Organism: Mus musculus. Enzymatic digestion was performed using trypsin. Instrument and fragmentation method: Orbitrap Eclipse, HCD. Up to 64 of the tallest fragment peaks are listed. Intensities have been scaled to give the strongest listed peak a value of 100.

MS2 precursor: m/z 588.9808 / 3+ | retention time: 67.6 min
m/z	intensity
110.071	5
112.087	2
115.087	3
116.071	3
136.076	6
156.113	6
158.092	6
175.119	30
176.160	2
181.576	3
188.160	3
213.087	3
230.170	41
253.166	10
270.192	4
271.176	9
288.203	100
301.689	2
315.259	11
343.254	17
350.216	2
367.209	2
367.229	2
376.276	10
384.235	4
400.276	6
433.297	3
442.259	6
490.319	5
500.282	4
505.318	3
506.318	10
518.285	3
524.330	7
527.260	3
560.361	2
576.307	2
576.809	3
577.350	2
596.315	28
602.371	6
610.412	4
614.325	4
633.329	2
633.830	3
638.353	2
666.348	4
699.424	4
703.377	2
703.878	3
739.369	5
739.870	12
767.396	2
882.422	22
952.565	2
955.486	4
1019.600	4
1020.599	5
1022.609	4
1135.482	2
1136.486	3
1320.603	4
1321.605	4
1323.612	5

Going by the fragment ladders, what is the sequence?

For the precursor at m/z 588.9808 in charge state 3+, the neutral mass is 1763.921 Da.

y ladder, starting at 19.018 for water plus a proton, read from the C-terminus:
y1 175.119: +156.101 = R
y2 288.203: +113.084 = L/I
y4 500.282: +212.079 = tentatively D + P, order unknown
y5 614.325: +114.043 = N
Taking the last y ion from MH+ leaves 1150.60 = an open gap

Take a proton (1.007) as the start and read the b series from the N-terminus:
b1 343.254: +342.247 = L/I with the terminal +229.16
b2 506.318: +163.064 = Y
b3 666.348: +160.030 = C(+57.02)
b4 767.396: +101.048 = T
b5 882.422: +115.026 = D

Given the precursor mass, the b ion at 882.422 and the y ion at 614.325 break bonds that are 269.19 apart: tentatively L/I + R, order unknown

Putting the steps together: (+229.16)-LYC(+57.02)TD[269.19]N[212.079]LR. This is not a full sequence. Each L may be isoleucine.

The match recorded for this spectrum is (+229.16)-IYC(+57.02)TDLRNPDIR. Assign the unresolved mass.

269.19: LR, 269.185 by calculation
212.079: PD, 212.080 by calculation
Peptide mass: 1763.919 Da (calculated).

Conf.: 0.99
Identified fragments: imm. R-NH3 (112.087); imm. Y (136.076); y1-NH3 (158.092); y1 (175.119); int. PD (213.087); tag ion (230.170); y2-H2O (270.192); y2-NH3 (271.176); y2 (288.203); a1 (315.259); b1 (343.254); int. LRN (384.235); y7^2 (442.259); y4 (500.282); b2 (506.318); b7^2 (576.307); b7^2 isotope (576.809); y5-H2O (596.315); y5 (614.325); b8^2 (633.329); b8^2 isotope (633.830); a3 (638.353); b3 (666.348); b10^2 (739.369); b4 (767.396); b5 (882.422)